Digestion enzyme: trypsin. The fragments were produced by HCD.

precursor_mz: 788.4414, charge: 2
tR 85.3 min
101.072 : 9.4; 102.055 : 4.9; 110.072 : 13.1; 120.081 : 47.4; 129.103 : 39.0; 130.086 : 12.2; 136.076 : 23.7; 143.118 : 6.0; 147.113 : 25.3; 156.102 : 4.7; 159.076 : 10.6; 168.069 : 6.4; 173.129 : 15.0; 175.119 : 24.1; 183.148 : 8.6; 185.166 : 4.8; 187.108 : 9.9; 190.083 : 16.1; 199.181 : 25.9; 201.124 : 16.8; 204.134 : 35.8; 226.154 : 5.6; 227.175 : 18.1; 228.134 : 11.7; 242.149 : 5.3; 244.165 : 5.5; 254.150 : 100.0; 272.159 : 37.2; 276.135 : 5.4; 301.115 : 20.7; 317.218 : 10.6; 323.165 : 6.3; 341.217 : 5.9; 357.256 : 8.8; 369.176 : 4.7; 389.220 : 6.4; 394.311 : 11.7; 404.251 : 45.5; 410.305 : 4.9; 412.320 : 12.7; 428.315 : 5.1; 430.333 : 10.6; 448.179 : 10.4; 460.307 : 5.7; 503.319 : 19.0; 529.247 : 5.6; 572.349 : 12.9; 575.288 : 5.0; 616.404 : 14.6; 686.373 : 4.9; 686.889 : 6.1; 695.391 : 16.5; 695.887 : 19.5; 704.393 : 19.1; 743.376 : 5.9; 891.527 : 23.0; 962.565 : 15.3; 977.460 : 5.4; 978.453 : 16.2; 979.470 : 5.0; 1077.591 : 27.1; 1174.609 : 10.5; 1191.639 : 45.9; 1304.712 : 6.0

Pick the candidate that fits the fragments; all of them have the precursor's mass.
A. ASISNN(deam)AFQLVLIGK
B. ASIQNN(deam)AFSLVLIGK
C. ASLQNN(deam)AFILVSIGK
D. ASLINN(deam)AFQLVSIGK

Chosen: D (ASLINN(deam)AFQLVSIGK). Matched fragment ions of the b and y series: 6 for A, 6 for B, 9 for C and 13 for D.

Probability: 98%
Assigned peaks:
101.072: immonium Q
120.081: immonium F
129.103: y1-H2O
130.086: y1-NH3
147.113: y1
159.076: b2
173.129: int. SL-CO
187.108: y2-NH3
199.181: int. LI-CO
201.124: int. SL
204.134: y2
227.175: int. LI
228.134: int. IN
242.149: int. QL
244.165: a3
254.150: b3-H2O
272.159: b3
276.135: int. FQ
301.115: int. NN(deam)A
317.218: y3
341.217: int. LIN
389.220: int. FQL
404.251: y4
448.179: int. NN(deam)AF
503.319: y5
616.404: y6
891.527: y8
962.565: y9
1077.591: y10
1174.609: y11-NH3
1191.639: y11
1304.712: y12